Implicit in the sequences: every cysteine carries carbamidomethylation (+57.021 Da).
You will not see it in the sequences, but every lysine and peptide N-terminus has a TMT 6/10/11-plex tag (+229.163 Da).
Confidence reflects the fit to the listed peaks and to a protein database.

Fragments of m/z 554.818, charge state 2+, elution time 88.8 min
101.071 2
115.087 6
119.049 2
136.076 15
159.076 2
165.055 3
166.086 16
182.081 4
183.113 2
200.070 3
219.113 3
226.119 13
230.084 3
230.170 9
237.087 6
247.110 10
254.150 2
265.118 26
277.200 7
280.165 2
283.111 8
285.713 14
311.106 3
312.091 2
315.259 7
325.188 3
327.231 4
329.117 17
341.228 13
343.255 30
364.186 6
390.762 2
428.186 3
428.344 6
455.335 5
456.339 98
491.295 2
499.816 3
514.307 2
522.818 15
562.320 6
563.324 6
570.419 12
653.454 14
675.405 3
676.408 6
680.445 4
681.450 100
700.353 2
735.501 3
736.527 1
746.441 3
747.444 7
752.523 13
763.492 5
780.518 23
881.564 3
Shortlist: {"LLPQVM(ox)Y": 0.99}
PTMs: oxidation on M6 | Intensity explained: 72% | Cleavages seen: 5 of 6 | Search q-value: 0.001 | Organism: Mus musculus | Observed mass: 1107.621 Da
Peak annotations: 182.08 (y1 +Y), 329.12 (y2 +M(ox)), 428.19 (y3 +V), 343.26 (b1 +L), 456.34 (b2 +L), 681.45 (b4 +PQ), 780.52 (b5 +V), 265.12 (y2-64), 311.11 (y2-18), 364.19 (y3-64), 763.49 (b5-17), 315.26 (a1), 428.34 (a2), 653.45 (a4), 752.52 (a5), 522.82 (precursor-64(2+)), 226.12 (int. PQ), 247.11 (int. VM(ox)), 325.19 (int. PQV), 101.07 (immonium Q), 136.08 (immonium Y), 230.17 (tag ion)

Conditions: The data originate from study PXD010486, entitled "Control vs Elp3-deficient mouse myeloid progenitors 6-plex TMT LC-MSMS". Derived from Mus musculus. The study asks how loss of the tRNA-modifying Elongator subunit Elp3 changes the proteome of mouse bone marrow myeloid progenitors. Three pooled control (Elp3fl/fl) and three Elp3-deficient (Elp3fl/fl vav-iCre) samples were labelled with TMT 6-plex, combined and analysed together. Recorded for this sample: material: bone marrow myeloid progenitor cells (Lineage- Sca1- Kit+); genotypes mixed: control (Elp3 floxed) and Elp3-deficient (Elp3 floxed vav-iCre), 3 each. Digest: trypsin. The spectra were recorded on Q Exactive.